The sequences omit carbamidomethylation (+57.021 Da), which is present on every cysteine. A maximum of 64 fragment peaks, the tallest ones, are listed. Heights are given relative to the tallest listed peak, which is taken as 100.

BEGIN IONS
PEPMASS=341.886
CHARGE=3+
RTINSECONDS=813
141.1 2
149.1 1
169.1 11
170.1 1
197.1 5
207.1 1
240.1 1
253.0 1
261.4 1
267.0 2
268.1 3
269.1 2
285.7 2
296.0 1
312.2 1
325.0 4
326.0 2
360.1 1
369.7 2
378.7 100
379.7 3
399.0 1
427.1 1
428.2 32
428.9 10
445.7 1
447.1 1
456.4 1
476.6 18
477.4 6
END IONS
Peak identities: 268.1 [y2] | 428.2 [y8++] | 476.6 [y9++] | 169.1 [b2] | 378.7 [b8++] | 369.7 [b8-H2O++] | 141.1 [a2]
Ranked matches: {"APAPPSK[Label:13C(6)15N(2)]VIK[Label:13C(6)15N(2)]": "60%"}
Observed mass: 1022.636 Da

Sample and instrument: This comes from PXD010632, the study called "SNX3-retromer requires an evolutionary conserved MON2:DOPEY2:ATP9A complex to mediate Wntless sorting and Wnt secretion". Organism of origin: Homo sapiens. Experimental condition: strain: RPE-1; material: cell lysate; extract: GFP nanotrap immunoprecipitation; silac channels: GFP (light), GFP-SNX3 (medium), GFP-SNX12 (heavy). Digested with trypsin. Acquisition details: instrument LTQ Orbitrap Velos, fragmentation CID. MS2 resolution: low (0.5 m/z tolerance).